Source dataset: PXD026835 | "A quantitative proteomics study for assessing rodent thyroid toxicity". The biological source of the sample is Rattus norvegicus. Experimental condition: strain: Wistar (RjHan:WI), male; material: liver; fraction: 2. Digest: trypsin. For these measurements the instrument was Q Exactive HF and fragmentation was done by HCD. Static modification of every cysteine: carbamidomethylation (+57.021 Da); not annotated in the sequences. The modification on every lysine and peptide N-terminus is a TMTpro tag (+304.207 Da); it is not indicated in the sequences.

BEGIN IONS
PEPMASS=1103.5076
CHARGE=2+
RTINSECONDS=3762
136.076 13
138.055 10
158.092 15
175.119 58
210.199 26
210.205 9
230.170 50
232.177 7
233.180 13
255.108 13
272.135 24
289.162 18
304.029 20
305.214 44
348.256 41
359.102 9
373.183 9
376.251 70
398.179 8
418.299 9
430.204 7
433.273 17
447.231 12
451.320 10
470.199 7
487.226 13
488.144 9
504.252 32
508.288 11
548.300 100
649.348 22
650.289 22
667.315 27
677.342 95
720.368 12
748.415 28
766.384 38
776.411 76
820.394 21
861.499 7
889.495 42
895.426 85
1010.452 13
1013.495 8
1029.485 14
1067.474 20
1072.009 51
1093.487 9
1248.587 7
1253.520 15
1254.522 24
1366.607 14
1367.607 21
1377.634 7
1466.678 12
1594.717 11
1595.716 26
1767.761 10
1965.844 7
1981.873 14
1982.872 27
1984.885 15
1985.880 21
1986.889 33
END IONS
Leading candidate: AGDEVICM(+15.99)DEVYGGTNR
Confidence: 0.99
Modified residues: oxidation on M8
Molecular formula: C84[13C]7H145N23[15N]2O34S2
Calculated mass: 2205.0003 Da
Precursor mass error: +0.2 ppm
Matched intensity: 65%
Backbone bonds with an ion: 14 of 16
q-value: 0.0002
Taxon: Rattus norvegicus
Residues the ladder does not order: C7-M8, G14-T15
Fragment assignments: [(136.08, "imm Y"), (158.09, "y_1-NH3"), (175.12, "y_1"), (272.14, "y_2-NH3"), (289.16, "y_2"), (305.21, "whole tag"), (348.26, "a_1"), (373.18, "y_3-NH3"), (376.25, "b_1"), (430.20, "y_4-NH3"), (433.27, "b_2"), (447.23, "y_4"), (487.23, "y_5-NH3"), (504.25, "y_5"), (548.30, "b_3"), (649.35, "a_4"), (650.29, "y_6-NH3"), (667.32, "y_6"), (677.34, "b_4"), (748.42, "a_5"), (766.38, "y_7"), (776.41, "b_5"), (861.50, "a_6"), (889.50, "b_6"), (895.43, "y_8"), (1010.45, "y_9"), (1093.49, "y_10-CH4SO"), (1253.52, "y_11-CH4SO"), (1366.61, "y_12-CH4SO"), (1367.61, "y_12-CH4SO M+1"), (1594.72, "y_14-CH4SO")]